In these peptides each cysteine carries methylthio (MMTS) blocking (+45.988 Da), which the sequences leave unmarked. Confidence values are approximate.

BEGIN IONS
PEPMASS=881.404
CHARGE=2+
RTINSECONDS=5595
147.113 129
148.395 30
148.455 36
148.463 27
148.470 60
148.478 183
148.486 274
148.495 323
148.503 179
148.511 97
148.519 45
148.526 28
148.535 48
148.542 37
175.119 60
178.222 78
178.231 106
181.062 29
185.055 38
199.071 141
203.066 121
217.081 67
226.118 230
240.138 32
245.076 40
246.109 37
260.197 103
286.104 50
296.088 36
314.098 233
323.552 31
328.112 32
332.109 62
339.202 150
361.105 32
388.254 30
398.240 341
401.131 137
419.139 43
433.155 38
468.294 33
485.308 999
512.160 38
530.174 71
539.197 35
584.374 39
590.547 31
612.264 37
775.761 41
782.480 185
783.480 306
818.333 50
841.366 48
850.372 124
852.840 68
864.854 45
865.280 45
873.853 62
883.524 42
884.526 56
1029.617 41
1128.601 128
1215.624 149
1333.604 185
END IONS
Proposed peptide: DSESESDETPTVPQLK
Estimated confidence: 0.99
Alternatives: none in contention
Modifications: none; Theoretical neutral mass: 1760.7952 Da; Intensity explained: 36%; Order not shown by the fragments: D1-S2, E5-E8, P10-T11
Annotated peaks: 147.113 y1 | 185.055 b2-H2O | 203.066 b2 | 260.197 y2 | 314.098 b3-H2O | 332.109 b3 | 339.202 internal PQL | 388.254 y3 | 401.131 b4-H2O | 419.139 b4 | 433.155 internal SESE | 485.308 y4 | 530.174 b5-H2O | 584.374 y5 | 782.480 y7 | 883.524 y8

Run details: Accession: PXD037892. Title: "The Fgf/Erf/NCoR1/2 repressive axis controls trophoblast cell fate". The sample was prepared from Mus musculus. Anti-FLAG M2 co-immunoprecipitation from nuclear extracts of Tbl1x-3xFlag trophoblast stem cells; on-bead trypsin/LysC digestion; nano RSLC coupled to Orbitrap Fusion Lumos or Q Exactive HF. Experimental condition: strain: TSGFP trophoblast stem cell line; material: trophoblast stem cells; genotype: Tbl1x-3xFlag overexpression; treatment: PD0325901; dose: 3 µM; extract: anti-FLAG co-immunoprecipitation of nuclear extract, on-bead digest; method: Orbitrap Fusion Lumos. The protease used was trypsin. The data were collected using HCD fragmentation.